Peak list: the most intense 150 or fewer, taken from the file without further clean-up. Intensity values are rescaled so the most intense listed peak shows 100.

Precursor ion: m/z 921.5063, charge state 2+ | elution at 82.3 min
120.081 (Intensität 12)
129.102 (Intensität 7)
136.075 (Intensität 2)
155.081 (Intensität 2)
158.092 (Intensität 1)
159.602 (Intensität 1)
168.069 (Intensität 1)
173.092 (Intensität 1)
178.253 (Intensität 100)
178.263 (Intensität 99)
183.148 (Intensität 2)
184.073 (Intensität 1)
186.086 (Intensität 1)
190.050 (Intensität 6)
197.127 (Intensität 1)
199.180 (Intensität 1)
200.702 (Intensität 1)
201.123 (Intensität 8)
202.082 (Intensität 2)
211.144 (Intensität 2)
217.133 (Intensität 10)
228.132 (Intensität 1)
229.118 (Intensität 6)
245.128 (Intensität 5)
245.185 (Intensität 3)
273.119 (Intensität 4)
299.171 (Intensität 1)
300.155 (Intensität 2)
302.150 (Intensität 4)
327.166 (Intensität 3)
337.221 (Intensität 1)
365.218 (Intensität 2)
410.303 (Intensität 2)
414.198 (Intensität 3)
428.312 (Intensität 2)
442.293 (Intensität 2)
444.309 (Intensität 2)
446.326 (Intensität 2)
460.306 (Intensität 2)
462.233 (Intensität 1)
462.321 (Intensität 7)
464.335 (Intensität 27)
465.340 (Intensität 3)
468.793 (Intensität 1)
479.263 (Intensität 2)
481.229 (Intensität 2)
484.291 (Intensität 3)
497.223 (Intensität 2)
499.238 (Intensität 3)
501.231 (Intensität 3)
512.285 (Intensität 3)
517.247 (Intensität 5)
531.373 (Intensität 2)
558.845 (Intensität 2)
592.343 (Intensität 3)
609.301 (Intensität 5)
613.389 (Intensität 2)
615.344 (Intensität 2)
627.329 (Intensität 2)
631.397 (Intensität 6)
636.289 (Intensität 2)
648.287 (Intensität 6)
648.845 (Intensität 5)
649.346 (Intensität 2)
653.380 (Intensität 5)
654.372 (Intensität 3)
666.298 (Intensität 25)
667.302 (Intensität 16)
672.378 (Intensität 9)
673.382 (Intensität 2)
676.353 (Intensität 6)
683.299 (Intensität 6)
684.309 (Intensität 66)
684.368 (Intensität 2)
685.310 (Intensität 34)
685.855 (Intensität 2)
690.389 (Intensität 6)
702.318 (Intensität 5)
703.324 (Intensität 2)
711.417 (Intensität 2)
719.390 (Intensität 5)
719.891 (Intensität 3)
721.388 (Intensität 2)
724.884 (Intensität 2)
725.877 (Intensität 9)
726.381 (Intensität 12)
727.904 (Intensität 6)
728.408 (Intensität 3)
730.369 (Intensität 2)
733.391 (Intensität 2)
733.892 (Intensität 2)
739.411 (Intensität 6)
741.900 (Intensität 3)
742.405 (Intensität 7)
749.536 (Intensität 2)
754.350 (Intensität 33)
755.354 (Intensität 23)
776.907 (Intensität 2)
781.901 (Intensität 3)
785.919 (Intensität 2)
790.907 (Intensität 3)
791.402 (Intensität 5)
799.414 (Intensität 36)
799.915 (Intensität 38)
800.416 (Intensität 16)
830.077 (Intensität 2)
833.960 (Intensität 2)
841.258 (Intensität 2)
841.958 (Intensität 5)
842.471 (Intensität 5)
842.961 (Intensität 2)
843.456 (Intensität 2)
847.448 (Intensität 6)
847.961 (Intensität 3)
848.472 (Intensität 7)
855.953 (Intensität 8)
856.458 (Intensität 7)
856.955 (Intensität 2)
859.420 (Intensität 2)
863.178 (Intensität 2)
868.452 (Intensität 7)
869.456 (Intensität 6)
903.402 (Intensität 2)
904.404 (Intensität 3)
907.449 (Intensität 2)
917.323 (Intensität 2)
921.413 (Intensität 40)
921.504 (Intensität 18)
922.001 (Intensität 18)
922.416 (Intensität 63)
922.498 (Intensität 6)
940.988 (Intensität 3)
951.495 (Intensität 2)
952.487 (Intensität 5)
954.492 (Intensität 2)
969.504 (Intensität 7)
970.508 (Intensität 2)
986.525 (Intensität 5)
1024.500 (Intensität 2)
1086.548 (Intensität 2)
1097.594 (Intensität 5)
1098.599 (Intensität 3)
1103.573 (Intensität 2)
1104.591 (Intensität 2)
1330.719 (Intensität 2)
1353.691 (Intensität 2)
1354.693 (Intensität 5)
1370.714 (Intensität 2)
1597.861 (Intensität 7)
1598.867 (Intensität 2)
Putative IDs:
  FPGPLNIETKSNALDII (confident)
PTMs: none
Calculated monoisotopic mass: 1840.9935 Da
Mass error: +2.5 ppm
Explained intensity: 26%
Protein match: Complement C1s subcomponent (C1S, P09871)
Precursor neutral mass: 1840.998 Da
Assignments:
- F immonium, 120.08
- a(2), 217.13
- b(2), 245.13
- y(2), 245.19
- int SNA, 273.12
- int NAL, 299.17
- int ALD, 300.16
- b(3), 302.15
- int PGPL, 365.22
- int NALD, 414.20
- y(9)-NH3^2+, 479.26
- a(5), 484.29
- b(5), 512.29
- int PGPLNI, 592.34
- b(6)-NH3, 609.30
- b(13)-H2O^2+, 676.35
- a(7), 711.42
- b(14)-NH3^2+, 733.39
- b(14)-NH3^2+ M+1, 733.89
- b(7), 739.41
- b(14)^2+, 741.90
- b(15)-NH3^2+, 790.91
- b(15)-NH3^2+ M+1, 791.40
- b(15)^2+, 799.41
- b(15)^2+ M+1, 799.92
- b(15)^2+ M+2, 800.42
- b(16)-NH3^2+, 847.45
- y(16)^2+, 847.96
- b(16)^2+, 855.95
- b(16)^2+ M+1, 856.46
- b(16)^2+ M+2, 856.96
- b(8), 868.45
- b(8) M+1, 869.46
- precursor^2+, 921.50
- precursor^2+ M+1, 922.00
- precursor^2+ M+2, 922.50
- b(9)-H2O, 951.50
- b(9), 969.50
- b(9) M+1, 970.51
- b(10), 1097.59
- b(10) M+1, 1098.60
- y(12), 1330.72
- y(15), 1597.86
- y(15) M+1, 1598.87

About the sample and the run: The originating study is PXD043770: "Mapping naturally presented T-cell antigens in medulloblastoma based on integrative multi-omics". Source organism: Homo sapiens. Recorded for this sample: material: brain tumor tissue; clinical group: medulloblastoma; extract: HLA class II immunoprecipitation (Tü39 and L243). The analysis was done without digesting the sample with a protease. MS/MS on Orbitrap Fusion Lumos, fragmentation by HCD.